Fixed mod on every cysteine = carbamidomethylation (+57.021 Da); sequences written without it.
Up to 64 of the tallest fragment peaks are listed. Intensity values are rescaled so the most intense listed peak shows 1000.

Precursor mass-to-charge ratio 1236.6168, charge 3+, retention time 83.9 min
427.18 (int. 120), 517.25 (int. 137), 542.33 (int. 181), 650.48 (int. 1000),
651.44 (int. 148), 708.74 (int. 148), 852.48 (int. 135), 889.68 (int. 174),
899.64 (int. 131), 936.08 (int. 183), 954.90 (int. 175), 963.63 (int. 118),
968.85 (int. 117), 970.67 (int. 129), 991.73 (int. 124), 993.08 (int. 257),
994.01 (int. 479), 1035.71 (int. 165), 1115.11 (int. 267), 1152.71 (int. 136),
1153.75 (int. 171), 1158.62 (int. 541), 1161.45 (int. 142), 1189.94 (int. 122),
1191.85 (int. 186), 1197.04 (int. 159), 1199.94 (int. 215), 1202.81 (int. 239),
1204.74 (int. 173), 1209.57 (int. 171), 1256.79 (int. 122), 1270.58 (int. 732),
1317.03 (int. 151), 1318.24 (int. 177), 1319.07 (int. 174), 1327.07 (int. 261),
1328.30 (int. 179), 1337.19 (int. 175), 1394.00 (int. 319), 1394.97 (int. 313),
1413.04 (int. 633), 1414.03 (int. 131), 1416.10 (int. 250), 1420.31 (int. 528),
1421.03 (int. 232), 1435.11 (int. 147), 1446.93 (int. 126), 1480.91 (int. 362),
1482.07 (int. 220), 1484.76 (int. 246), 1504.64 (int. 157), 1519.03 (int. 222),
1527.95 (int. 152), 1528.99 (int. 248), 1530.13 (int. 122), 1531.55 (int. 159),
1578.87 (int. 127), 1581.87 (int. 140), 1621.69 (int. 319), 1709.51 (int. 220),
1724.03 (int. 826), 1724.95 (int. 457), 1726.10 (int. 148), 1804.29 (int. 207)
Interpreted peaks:
mz,ion
650.48,y6
963.63,y9
1202.81,y12
1413.04,y14
1270.58,y24^2
1327.07,y25^2
1256.79,b10
1394.00,b11
1480.91,b12
1152.71,b9-17
1724.03,b14 or b31^2
651.44,y6 iso1
1394.97,b11 iso1
1414.03,y14 iso1
1482.07,b12 iso1
Interpretation: LPEEWSQWLSHSGWPGYVRPLPAAAIEGPAYSR - 90%
Modified residues: none | Chemical formula: C173H247N45O47 | Mass error: -1.0 ppm | Explained intensity: 36% | Cleavages seen: 9 of 32 | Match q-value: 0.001

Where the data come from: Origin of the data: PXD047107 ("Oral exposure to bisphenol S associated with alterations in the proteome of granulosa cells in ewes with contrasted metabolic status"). The sample was prepared from Ovis aries. Sample details: strain: Ile-de-France; material: granulosa cells from preovulatory follicles; fraction: gel band 3. The protease used was trypsin. The measurements were made on LTQ Orbitrap Velos. Fragment tolerance: 0.5 m/z.